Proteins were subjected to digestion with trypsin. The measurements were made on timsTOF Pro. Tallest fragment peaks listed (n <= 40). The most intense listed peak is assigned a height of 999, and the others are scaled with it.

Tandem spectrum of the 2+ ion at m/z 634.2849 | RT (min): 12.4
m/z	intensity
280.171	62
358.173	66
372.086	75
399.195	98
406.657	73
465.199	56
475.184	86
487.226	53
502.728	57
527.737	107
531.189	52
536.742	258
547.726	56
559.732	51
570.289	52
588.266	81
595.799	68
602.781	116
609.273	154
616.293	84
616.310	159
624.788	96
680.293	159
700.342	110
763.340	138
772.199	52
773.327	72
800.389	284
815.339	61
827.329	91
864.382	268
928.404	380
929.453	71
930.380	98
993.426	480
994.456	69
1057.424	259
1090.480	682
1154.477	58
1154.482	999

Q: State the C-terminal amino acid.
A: Arginine, symbol R.

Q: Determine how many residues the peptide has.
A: 11 residues long.

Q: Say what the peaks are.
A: 609.273 [y5], 680.293 [y6], 827.329 [y7], 928.404 [y8], 1057.424 [y9], 1154.482 [y10], 588.266 [b5], 763.340 [y7-CH4SO], 864.382 [y8-CH4SO], 993.426 [y9-CH4SO], 1090.480 [y10-CH4SO], 475.184 [int(PETM(+15.99))]

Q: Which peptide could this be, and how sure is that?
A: IPETM(+15.99)AEM(+15.99)GTR (confident)

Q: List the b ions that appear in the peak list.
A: b5.

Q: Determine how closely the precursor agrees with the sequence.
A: Error -2.5 ppm vs. calculated m/z 634.2865.